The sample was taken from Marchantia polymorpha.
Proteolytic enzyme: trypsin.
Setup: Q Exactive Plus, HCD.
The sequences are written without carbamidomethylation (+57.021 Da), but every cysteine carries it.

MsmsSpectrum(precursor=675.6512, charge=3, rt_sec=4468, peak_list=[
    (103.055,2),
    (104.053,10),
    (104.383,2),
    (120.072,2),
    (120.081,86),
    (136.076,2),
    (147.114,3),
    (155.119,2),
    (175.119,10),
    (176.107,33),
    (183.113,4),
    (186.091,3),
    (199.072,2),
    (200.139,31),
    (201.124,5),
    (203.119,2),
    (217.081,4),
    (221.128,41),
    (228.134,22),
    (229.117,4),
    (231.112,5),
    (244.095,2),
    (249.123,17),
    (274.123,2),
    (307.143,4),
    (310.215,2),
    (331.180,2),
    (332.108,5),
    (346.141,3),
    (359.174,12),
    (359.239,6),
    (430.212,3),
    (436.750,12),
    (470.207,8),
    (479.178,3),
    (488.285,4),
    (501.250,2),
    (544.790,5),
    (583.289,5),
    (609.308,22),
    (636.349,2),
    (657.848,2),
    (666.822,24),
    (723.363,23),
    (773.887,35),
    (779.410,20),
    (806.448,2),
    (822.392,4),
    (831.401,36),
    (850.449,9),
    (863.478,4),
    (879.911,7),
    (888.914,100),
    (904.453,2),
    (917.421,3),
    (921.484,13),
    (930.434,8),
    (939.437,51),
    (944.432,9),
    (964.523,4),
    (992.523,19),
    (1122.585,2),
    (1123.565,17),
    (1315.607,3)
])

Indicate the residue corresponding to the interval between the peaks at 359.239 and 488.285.
A residue mass of 129.043, that of glutamate (E), matches the observed gap of 129.046.

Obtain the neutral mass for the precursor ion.
2023.932 Da; that is (m/z − 1.00728) times 3.

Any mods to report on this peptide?
None to report.

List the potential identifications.
FTDDTIDETDRVEEAIR, probability 99%

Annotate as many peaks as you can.
- y1+ +R, 175.119
- y3+ +AI, 359.239
- y4+ +E, 488.285
- y7++ +RVE, 436.750
- y9++ +TD, 544.790
- y10++ +E, 609.308
- y11++ +D, 666.822
- y12++ +I, 723.363
- y13++ +T, 773.887
- y14++ +D, 831.401
- y15++ +D, 888.914
- y16++ +T, 939.437
- b2+ +FT, 249.123
- b4+ +DD, 479.178
- y11-NH3+, 1315.607
- y14-H2O++, 822.392
- y15-H2O++, 879.911
- y16-H2O++, 930.434
- b2-H2O+, 231.112
- b3-H2O+, 346.141
- a2+, 221.128
- internal-TD-H2O, 199.072
- internal-TD, 217.081
- internal-TDD, 332.108
- immonium F, 120.081
Probable second peptide in the scan: DLGTTGGINLYAR [z=2] - b2+ 229.117, y5+ 636.349, y7+ 806.448, y8+ 863.478, y9+ 964.523, y11+ 1122.585